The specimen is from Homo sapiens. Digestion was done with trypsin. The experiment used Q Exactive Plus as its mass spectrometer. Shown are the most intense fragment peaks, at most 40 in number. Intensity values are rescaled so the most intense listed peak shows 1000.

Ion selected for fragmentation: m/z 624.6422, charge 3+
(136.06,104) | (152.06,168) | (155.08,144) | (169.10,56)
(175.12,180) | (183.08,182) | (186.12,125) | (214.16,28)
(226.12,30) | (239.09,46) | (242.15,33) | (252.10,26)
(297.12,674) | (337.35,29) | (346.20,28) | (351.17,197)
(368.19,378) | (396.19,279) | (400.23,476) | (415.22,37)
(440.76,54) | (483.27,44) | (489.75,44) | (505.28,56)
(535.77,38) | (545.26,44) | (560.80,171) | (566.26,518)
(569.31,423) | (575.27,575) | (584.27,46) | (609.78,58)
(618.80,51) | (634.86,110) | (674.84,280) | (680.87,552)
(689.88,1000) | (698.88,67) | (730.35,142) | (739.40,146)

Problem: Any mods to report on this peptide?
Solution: Yes. Mods: cyclisation to pyroglutamate on the N-terminus and phosphorylation on T12.

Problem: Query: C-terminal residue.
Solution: Arginine (R).

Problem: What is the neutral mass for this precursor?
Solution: It is 1870.905 Da, since (m/z − 1.00728) × 3 gives that value.

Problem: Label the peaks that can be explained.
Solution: y1 +R 175.12 | y3 +PQ 400.23 | y7^2+ 489.75 | y10^2+ +IQE 674.84 | b2 +[-17.0265]-QA 183.08 | b3 +N 297.12 | b4 +V 396.19 | y4-98 483.27 | y7-98^2+ 440.76 | y8-98^2+ 505.28 | y8-18^2+ 545.26 | y9-98^2+ 569.31 | y9-17^2+ 609.78 | y11-98^2+ 689.88 | y11-17^2+ 730.35 | a2 155.08 | a4 368.19 | int(QI-28) 214.16 | int(PQ) 226.12 | int(QI) 242.15

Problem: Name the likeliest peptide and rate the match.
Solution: [-17.0265]-QANVQIQEIQRT[+79.9663]PQR
Conf.: 99%